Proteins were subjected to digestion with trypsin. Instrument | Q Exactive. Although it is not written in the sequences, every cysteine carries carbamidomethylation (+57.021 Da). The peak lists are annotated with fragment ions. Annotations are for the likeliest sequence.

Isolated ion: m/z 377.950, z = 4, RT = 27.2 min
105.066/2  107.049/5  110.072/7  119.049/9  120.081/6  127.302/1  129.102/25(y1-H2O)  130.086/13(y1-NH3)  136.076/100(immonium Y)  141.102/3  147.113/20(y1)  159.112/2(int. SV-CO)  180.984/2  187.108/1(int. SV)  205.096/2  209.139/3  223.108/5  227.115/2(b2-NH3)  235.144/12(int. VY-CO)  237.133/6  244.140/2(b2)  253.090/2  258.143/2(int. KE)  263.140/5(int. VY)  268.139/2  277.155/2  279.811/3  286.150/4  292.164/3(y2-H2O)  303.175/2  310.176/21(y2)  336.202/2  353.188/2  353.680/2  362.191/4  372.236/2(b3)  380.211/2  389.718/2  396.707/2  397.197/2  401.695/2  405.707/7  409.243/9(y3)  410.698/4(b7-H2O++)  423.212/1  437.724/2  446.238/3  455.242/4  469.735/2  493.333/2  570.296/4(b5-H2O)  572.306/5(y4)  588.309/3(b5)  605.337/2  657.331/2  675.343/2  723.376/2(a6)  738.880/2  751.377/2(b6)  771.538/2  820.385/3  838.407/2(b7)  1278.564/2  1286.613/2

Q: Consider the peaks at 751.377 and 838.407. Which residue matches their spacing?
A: Gap of 87.030 observed, consistent with residue mass 87.032 for serine (S).

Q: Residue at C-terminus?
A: It is lysine (K).

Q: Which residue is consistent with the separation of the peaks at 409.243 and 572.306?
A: The match is tyrosine (Y): gap 163.063, residue mass 163.063.

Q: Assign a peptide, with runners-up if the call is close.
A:
- SRKESYSVYVYK (firm, 99%)

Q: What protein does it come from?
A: Histone H2B type 1-C/E/G (H2bc4, Q6ZWY9), residues 33 to 44; the same sequence is also encoded elsewhere (other genes: 12).